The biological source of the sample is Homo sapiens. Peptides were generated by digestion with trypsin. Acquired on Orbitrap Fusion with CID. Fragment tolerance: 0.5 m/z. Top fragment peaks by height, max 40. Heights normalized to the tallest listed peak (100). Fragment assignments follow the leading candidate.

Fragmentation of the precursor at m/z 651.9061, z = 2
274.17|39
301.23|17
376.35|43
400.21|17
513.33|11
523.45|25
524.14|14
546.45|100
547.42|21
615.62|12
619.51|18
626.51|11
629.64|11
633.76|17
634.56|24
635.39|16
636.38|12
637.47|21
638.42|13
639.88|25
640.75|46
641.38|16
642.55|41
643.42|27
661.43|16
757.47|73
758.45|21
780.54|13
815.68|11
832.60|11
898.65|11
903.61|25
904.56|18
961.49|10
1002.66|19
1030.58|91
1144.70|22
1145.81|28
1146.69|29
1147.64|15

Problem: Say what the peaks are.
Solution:
- 376.35: y1+ +K[+229.1629]
- 546.45: y3+ +GL
- 661.43: y4+ +D
- 903.61: y6+ +LE
- 1002.66: y7+ +V
- 301.23: b1+ +[+229.1629]-A
- 400.21: b2+ +V
- 513.33: b3+ +L
- 642.55: b4+ +E
- 757.47: b5+ +D
- 547.42: y3+ 13C
- 758.45: b5+ 13C
- 904.56: y6+ 13C

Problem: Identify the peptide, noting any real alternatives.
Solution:
1. [+229.1629]-AVLEDGLK[+229.1629]	0.99

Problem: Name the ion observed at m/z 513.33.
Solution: m/z 513.33 = b3+; the first 3 residues (AVL), charge 1+.